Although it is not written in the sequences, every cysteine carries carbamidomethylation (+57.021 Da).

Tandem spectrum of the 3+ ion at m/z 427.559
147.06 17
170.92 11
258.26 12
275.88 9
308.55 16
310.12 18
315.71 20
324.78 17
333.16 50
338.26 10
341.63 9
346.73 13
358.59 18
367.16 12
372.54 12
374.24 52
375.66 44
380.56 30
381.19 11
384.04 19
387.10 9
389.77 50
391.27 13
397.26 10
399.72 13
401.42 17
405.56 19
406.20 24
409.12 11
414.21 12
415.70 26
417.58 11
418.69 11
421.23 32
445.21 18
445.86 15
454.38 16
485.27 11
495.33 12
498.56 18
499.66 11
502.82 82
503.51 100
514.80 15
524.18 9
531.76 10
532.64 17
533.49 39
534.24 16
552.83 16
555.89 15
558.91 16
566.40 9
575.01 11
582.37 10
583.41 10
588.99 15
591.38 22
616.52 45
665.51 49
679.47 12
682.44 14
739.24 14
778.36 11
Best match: VAHQNDLEVQK 0.99
PTMs: none
Molecular formula: C54H89N17O19
Share of listed intensity explained: 33%
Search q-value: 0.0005
Protein match: HPr kinase/phosphorylase (hprK, A0A5D0WPD7)
Protein's organism: Acetobacterium wieringae
Observed mass: 1279.655 Da
Order not shown by the fragments: H3-N5, V9-Q10
Peak identities: y1 +K = 147.06; y3 +VQ = 374.24; y4 +E = 503.51; y5 +L = 616.52; y9^2+ = 555.89; y10^2+ +A = 591.38; b5^2+ = 275.88; b6 +D = 665.51; b6^2+ = 333.16; b7 +L = 778.36; b7^2+ = 389.77; b8^2+ +E = 454.38

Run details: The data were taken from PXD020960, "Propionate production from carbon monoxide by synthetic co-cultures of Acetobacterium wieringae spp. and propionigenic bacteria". The study covers Acetobacterium wieringae and Anaerotignum neopropionicum DSM 3847. Sample conditions: strain: Acetobacterium wieringae strain JM + Anaerotignum neopropionicum DSM 3847; material: cell pellet; treatment: carbon monoxide with 20 mM acetate; medium: basal medium with 1 mM formate, 0.1 g/L yeast extract, 20 mM acetate, CO/N2/CO2 (50:30:20) headspace; time: day 15; extract: SDS lysate, in-gel trypsin digest; fraction: gel slice 3. The peptides come from proteins digested with trypsin. Instrument = LTQ Orbitrap; fragmentation = CID. Fragment masses are of low resolution, good to about 0.5 m/z.